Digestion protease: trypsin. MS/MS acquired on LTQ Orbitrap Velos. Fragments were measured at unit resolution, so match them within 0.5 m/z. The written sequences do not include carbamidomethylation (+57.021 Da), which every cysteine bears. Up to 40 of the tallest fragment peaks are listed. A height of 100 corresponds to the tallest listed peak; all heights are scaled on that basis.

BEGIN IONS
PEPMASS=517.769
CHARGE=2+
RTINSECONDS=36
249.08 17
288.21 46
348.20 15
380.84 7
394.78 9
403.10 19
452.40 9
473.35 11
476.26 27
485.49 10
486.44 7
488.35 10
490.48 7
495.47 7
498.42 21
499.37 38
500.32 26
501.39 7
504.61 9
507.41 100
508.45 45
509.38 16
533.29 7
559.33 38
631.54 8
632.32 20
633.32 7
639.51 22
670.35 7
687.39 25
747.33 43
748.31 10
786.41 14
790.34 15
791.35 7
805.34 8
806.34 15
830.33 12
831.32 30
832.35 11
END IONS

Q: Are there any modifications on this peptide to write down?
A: Yes. What should be reported: cyclisation to pyroglutamate on the N-terminus.

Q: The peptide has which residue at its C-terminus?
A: Arginine (R)

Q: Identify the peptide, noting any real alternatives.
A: (-17.03)-QHVQGVDIR
Conf.: very strong, 99%

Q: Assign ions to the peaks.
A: 288.21 is y2; 747.33 is b7; 559.33 is y5; 476.26 is b4; 687.39 is y6; 632.32 is b6; 403.10 is y3; 249.08 is b2; 348.20 is b3; 786.41 is y7; 748.31 is b7 isotope; 533.29 is b5; 670.35 is y6-NH3; 633.32 is b6 isotope

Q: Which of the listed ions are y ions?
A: y2, y3, y5, y6 and y7.

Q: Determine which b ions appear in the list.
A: b2, b3, b4, b5, b6 and b7.

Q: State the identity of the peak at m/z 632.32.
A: The annotation at m/z 632.32 is b6, which stands for the first 6 residues (QHVQGV), charge 1+.